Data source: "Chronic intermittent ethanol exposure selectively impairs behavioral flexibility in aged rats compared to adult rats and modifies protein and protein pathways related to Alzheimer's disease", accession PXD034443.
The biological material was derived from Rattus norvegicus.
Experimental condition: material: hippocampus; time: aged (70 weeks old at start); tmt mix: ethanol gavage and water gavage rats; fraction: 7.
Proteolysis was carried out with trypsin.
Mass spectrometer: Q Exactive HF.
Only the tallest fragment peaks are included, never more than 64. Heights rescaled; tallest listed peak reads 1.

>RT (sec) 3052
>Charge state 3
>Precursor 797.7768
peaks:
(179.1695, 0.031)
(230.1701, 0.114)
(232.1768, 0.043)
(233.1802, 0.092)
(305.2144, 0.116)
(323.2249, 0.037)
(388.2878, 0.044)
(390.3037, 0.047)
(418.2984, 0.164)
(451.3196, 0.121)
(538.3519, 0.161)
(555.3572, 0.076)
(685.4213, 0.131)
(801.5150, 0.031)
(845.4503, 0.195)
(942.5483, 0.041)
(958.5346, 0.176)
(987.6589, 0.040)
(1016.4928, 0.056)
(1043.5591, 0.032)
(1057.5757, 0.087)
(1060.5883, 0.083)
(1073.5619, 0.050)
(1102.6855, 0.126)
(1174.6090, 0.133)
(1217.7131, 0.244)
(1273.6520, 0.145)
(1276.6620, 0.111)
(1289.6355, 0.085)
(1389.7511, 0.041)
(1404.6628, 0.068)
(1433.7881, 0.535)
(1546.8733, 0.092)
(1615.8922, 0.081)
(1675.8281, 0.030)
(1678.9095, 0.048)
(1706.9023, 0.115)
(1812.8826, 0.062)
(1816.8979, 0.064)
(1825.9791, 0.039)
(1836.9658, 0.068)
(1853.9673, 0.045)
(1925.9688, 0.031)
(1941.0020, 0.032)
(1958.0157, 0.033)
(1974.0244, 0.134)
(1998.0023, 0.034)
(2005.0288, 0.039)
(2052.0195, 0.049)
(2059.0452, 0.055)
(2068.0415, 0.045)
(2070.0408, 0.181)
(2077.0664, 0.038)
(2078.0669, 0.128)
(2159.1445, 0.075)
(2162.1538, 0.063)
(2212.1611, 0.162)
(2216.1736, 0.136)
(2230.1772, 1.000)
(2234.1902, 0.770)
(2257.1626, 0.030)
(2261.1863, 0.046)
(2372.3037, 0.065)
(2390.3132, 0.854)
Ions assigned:
- 451.3196: y1 +K(tmtpro)
- 538.3519: y2 +S
- 685.4213: y3 +F
- 845.4503: y4 +C(cam)
- 958.5346: y5 +I
- 1073.5619: y6 +D
- 1174.6090: y7 +T
- 1289.6355: y8 +D
- 1404.6628: y9 +D
- 1836.9658: y10 +K(tmtpro)
- 1974.0244: y11 +H
- 418.2984: b1 +(tmtpro)-L
- 555.3572: b2 +H
- 987.6589: b3 +K(tmtpro)
- 1102.6855: b4 +D
- 1217.7131: b5 +D
- 1433.7881: b7 +TD
- 1546.8733: b8 +I
- 1706.9023: b9 +C(cam)
- 1853.9673: b10 +F
- 1941.0020: b11 +S
- 390.3037: a1
- 1678.9095: a9
- 1825.9791: a10
- 305.2144: intact tag
Sequence: (tmtpro)-LHK(tmtpro)DDTDIC(cam)FSK(tmtpro)
Confidence in the match: 0.99
Molecular formula: C87[13C]21H174N20[15N]6O31S
Monoisotopic mass: 2390.3086 Da
Matched intensity: 38%
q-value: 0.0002
Neutral mass: 2390.309 Da